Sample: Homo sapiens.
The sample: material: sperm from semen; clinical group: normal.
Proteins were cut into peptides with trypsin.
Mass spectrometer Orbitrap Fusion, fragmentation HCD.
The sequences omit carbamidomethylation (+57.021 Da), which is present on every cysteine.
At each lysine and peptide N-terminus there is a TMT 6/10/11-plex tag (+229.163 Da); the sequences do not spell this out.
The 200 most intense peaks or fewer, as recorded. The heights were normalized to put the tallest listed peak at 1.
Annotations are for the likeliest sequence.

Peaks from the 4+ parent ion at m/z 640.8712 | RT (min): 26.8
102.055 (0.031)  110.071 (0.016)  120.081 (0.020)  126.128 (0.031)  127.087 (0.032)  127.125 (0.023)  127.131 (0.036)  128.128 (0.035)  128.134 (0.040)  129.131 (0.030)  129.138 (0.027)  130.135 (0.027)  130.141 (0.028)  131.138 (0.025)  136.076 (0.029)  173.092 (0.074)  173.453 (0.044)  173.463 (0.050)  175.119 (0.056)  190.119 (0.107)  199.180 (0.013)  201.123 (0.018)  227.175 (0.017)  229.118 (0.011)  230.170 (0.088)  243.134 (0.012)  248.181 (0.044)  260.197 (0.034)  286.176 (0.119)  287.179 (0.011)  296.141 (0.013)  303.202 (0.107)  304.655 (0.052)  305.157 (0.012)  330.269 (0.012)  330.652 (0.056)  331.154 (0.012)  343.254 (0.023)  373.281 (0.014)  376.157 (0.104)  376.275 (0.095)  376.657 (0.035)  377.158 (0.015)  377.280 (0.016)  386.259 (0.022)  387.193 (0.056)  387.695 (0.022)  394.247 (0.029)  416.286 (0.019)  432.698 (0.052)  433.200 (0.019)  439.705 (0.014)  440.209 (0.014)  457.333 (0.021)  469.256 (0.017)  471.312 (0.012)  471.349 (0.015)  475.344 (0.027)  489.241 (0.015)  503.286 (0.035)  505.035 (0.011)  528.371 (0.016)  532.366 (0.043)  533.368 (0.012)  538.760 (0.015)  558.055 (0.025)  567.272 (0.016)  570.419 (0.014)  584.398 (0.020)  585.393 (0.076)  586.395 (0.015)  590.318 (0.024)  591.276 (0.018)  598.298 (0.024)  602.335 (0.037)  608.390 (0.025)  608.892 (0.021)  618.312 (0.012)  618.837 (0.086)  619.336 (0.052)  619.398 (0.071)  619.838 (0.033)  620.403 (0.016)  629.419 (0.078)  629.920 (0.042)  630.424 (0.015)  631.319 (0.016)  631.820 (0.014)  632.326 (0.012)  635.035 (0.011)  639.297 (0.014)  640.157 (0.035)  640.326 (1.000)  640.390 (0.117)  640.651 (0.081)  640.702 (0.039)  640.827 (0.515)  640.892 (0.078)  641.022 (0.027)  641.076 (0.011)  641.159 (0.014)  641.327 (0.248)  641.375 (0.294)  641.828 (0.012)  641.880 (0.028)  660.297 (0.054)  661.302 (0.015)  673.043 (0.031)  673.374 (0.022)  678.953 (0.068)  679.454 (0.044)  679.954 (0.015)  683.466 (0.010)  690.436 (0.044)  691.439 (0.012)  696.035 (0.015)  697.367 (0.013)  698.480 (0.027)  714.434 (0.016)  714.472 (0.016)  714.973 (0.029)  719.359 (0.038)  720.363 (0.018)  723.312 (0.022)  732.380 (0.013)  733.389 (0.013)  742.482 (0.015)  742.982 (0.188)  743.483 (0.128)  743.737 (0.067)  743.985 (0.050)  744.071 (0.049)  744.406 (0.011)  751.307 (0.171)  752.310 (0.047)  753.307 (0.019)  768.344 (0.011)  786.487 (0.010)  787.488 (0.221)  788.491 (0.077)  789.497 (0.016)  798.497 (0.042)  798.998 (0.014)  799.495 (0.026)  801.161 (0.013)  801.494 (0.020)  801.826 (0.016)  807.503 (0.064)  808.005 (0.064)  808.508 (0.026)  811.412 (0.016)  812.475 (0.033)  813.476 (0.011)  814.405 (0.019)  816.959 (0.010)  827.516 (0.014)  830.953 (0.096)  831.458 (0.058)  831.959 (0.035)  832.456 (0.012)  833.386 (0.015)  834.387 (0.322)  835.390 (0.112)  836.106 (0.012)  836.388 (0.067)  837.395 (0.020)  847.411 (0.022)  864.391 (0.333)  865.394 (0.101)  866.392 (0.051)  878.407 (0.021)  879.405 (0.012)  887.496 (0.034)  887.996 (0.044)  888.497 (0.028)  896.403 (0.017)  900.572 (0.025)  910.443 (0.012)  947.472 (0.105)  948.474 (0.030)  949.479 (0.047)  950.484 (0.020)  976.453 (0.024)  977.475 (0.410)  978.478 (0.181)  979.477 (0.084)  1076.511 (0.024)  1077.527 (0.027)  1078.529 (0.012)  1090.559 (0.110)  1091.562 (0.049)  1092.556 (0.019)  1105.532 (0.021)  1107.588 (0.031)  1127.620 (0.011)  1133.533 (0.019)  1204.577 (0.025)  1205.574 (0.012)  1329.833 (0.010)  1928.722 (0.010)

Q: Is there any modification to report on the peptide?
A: No modification to report.

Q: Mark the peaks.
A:
ion	m/z
y1 +K	376.28
y2 +V	475.34
y3 +G	532.37
y4 +S	619.40
y5 +A	690.44
y6 +P	787.49
y6^2	394.25
y7 +L	900.57
y8^2 +K	629.42
y9^2 +V	678.95
y10^2 +A	714.47
y11^2 +G	742.98
y12^2 +E	807.50
b1 +I	343.25
b2 +C	503.29
b3 +S	590.32
b4 +E	719.36
b5 +D	834.39
b6 +L	947.47
b7 +E	1076.51
b8 +G	1133.53
b9 +A	1204.58
b11^2 +VK	830.95
b12^2 +L	887.50
y2-H2O	457.33
y12-H2O^2	798.50
internal-AVK	528.37
internal-VKL	570.42
internal-GAVK	585.39
Imm-E	102.06
cleaved tag	230.17
reporter ion	126.13
reporter ion	127.13
reporter ion	127.13
reporter ion	128.13
reporter ion	128.13
reporter ion	129.13
reporter ion	129.14
reporter ion	130.14
reporter ion	130.14
reporter ion	131.14
y1 13C	377.28
y3 13C	533.37
internal-GAVK 13C	586.40
y4 13C	620.40
y8^2 13C	629.92
y8^2 13C2	630.42
y9^2 13C	679.45
y9^2 13C2	679.95
y5 13C	691.44
y10^2 13C	714.97
b4 13C	720.36
y11^2 13C	743.48
y11^2 13C2	743.99
y6 13C	788.49
y6 13C2	789.50
y12-H2O^2 13C	799.00
y12-H2O^2 13C2	799.50
y12^2 13C	808.01
y12^2 13C2	808.51
b11^2 13C	831.46
b11^2 13C2	831.96
b11^2 13C3	832.46
b5 13C	835.39
b5 13C2	836.39
b5 13C3	837.40
b12^2 13C	888.00
b12^2 13C2	888.50
b6 13C	948.47
b9 13C	1205.57

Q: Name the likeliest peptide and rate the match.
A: ICSEDLEGAVKLPASGVK
Certainty: secure
Runners-up: n/a

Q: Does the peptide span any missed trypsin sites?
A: Uncut after K11; total 1.

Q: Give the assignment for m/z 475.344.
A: m/z 475.344 is due to y2, that is, the last 2 residues (VK), charge 1+.

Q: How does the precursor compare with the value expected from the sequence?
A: The expected m/z is 640.8710, making the error +0.2 ppm.

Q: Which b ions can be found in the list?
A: b1, b2, b3, b4, b5, b6, b7, b8, b9, b11 and b12.